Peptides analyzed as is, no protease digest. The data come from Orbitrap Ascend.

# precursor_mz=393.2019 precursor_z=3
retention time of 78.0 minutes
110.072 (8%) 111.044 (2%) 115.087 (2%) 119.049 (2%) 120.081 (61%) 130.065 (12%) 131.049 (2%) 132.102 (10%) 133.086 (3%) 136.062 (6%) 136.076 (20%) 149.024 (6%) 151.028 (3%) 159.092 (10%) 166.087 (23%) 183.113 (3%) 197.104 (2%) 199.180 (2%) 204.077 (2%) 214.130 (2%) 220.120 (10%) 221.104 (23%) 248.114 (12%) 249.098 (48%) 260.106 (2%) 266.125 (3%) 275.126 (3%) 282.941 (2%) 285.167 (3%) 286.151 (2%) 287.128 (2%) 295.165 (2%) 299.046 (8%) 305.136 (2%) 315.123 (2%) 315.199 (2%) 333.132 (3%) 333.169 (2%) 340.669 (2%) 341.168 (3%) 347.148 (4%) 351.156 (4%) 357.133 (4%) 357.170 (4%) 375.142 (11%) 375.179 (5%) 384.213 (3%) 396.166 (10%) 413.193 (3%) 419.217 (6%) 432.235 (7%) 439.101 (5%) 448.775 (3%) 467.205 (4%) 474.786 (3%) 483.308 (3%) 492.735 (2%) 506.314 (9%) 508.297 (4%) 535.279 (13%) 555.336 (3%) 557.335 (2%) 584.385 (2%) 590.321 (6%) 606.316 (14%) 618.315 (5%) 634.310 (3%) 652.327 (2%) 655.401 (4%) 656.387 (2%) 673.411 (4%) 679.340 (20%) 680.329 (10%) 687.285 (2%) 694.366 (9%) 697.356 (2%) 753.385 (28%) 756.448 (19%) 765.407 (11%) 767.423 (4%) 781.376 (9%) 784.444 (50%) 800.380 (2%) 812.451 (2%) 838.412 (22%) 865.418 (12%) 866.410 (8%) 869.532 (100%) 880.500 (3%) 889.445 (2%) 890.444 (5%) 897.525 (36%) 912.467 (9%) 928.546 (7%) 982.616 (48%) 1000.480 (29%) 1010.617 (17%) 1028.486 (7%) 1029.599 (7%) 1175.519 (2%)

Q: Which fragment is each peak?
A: y1 132.102, y2 295.165, y5 694.366, y6 765.407, y7 912.467, b2 266.125, b3 413.193, b6 697.356, b2-H2O 248.114, b2-NH3 249.098, b3-NH3 396.166, b4-NH3 467.205, b6-H2O 679.340, b6-NH3 680.329, b6-NH3++ 340.669, b7-H2O 865.418, b7-NH3 866.410, b8-H2O 1028.486, int. AGR 285.167, int. FAGR 432.235, imm. H 110.072, imm. F 120.081, imm. Y 136.076, imm. W 159.092

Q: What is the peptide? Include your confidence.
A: QHFAGRWYL [0.99]

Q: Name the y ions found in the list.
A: y1, y2, y5, y6 and y7.